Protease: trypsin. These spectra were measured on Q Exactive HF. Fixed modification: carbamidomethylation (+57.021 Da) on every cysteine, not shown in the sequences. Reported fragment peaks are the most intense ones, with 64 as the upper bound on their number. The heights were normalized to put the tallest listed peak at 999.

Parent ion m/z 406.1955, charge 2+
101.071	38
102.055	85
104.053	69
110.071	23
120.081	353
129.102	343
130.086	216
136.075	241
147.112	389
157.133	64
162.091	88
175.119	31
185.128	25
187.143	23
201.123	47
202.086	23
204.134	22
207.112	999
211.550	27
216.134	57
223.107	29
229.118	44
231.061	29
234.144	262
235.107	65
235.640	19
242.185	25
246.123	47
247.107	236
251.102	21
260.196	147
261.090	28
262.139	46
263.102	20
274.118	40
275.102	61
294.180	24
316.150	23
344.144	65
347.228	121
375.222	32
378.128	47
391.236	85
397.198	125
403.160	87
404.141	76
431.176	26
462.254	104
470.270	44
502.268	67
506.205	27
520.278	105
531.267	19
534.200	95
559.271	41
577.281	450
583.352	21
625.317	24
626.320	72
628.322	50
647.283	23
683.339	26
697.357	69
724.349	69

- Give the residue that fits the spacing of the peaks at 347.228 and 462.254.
  The distance between the peaks is 115.026, which fits the residue mass of aspartate (D), 115.027.

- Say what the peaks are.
  147.112 (y1 +K) | 234.144 (y2 +S) | 347.228 (y3 +L) | 462.254 (y4 +D) | 577.281 (y5 +D) | 724.349 (y6 +F) | 235.107 (b2 +SF) | 129.102 (y1-H2O) | 130.086 (y1-NH3) | 216.134 (y2-H2O) | 559.271 (y5-H2O) | 207.112 (a2) | 201.123 (int. LS) | 229.118 (int. DL) | 231.061 (int. DD) | 263.102 (int. FD) | 316.150 (int. DLS) | 344.144 (int. DDL) | 378.128 (int. FDD) | 431.176 (int. DDLS) | 120.081 (Imm-F)

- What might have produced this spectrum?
  SFDDLSK
Confidence in the match: very high, 99%